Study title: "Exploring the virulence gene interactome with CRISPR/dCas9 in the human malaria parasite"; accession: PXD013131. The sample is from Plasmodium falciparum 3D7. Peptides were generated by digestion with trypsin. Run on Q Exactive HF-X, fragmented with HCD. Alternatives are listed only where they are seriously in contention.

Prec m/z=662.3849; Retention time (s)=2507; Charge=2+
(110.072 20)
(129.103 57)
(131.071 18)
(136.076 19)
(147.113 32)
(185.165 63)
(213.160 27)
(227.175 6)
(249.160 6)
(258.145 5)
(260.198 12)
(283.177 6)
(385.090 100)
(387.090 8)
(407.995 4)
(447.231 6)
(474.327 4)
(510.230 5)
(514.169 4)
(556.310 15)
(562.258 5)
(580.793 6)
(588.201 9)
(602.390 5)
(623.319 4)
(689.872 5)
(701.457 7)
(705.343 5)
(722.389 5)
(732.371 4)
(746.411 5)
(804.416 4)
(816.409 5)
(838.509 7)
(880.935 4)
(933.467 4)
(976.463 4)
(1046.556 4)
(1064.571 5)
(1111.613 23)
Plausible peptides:
  IVSDAHVQTLLK (very strong, 99%)
Elemental formula: C59H102N16O18 | Calculated mass: 1322.7558 Da | Error: -0.4 ppm | Bonds covered: 7 of 11 | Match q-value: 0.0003 | Species: Plasmodium falciparum | Precursor neutral mass: 1322.755 Da | Residues the ladder does not order: I1-V2, S3-A5, T9-L10
Annotated peaks: a2 = 185.165, y1-H2O = 129.103, y1 = 147.113, b2 = 213.160, y10 = 1111.613, imm(H) = 110.072, y10^2 = 556.310, y2 = 260.198, y7 = 838.509, y6 = 701.457, int(LL) = 227.175, y5 = 602.390, b10 = 1064.571, b7 = 722.389, b6 = 623.319, y4 = 474.327, b10-H2O = 1046.556, b9-H2O = 933.467